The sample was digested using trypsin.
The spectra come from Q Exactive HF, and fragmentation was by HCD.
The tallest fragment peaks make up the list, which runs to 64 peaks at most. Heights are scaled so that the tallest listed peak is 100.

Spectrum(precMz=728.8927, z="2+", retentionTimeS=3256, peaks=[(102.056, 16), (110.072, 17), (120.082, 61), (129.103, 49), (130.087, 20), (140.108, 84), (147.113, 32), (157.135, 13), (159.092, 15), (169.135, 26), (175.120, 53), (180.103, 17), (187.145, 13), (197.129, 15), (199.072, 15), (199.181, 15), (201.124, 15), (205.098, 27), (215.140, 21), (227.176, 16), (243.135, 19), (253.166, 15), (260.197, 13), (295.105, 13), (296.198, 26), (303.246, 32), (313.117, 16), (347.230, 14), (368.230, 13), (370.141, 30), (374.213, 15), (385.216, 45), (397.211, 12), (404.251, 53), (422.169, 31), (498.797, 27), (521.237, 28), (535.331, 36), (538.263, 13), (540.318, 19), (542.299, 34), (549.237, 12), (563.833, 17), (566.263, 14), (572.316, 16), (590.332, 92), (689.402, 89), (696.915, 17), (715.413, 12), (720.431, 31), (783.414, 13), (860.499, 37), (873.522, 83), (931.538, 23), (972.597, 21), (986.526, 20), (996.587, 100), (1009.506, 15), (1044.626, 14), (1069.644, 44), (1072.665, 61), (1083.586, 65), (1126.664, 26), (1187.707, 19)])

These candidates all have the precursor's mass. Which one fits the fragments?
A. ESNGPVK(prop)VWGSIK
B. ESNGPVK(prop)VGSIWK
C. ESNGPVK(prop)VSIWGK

A fits best. In terms of matched b and y ions, the counts are 12 for A, 9 for B and 9 for C.

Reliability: 0.90
Peak identities: {"102.056": "a_1", "129.103": "y_1-18", "130.087": "y_1-17", "147.113": "y_1", "159.092": "imm. W", "199.072": "b_2-18", "260.197": "y_2", "313.117": "b_3-18", "347.230": "y_3", "370.141": "b_4-18", "404.251": "y_4", "535.331": "y_9^2+", "563.833": "y_10^2+", "566.263": "b_6-18", "572.316": "y_5-18", "590.332": "y_5", "689.402": "y_6", "873.522": "y_7", "972.597": "y_8", "1069.644": "y_9", "1126.664": "y_10"}